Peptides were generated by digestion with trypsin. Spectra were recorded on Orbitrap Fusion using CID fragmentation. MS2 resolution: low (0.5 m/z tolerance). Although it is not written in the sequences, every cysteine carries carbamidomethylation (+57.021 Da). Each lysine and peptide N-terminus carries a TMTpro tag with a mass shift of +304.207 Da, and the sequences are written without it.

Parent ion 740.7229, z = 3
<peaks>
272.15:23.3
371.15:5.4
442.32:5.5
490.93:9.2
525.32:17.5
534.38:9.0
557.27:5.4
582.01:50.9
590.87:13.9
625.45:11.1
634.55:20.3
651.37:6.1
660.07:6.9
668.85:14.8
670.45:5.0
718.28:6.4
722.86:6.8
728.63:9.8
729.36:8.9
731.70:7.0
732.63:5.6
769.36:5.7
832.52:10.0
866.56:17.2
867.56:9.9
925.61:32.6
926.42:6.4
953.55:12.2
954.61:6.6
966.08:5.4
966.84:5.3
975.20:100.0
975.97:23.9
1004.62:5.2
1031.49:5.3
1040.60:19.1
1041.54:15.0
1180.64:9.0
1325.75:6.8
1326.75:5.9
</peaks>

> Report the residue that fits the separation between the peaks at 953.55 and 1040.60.
The difference is 87.05, which corresponds to serine (S), residue mass 87.03.

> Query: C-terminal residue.
Arginine, written R.

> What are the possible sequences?
AGMSSNQSISSPVLDAVPR
Estimated probability: 0.99

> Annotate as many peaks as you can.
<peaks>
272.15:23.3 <y2>
371.15:5.4 <y3>
442.32:5.5 <y4>
490.93:9.2 <b7^2>
525.32:17.5 <?>
534.38:9.0 <b8^2>
557.27:5.4 <y5>
582.01:50.9 <b9-18^2>
590.87:13.9 <b9^2>
625.45:11.1 <b10-18^2>
634.55:20.3 <b10^2>
651.37:6.1 <b4>
660.07:6.9 <?>
668.85:14.8 <b11-18^2>
670.45:5.0 <y6>
718.28:6.4 <?>
722.86:6.8 <?>
728.63:9.8 <?>
729.36:8.9 <?>
731.70:7.0 <?>
732.63:5.6 <?>
769.36:5.7 <y7>
832.52:10.0 <b14^2>
866.56:17.2 <y8>
867.56:9.9 <y8 M+1>
925.61:32.6 <b16^2>
926.42:6.4 <?>
953.55:12.2 <y9>
954.61:6.6 <y9 M+1>
966.08:5.4 <b17-18^2>
966.84:5.3 <?>
975.20:100.0 <b17^2>
975.97:23.9 <?>
1004.62:5.2 <?>
1031.49:5.3 <?>
1040.60:19.1 <y10>
1041.54:15.0 <y10 M+1>
1180.64:9.0 <b9>
1325.75:6.8 <?>
1326.75:5.9 <?>
</peaks>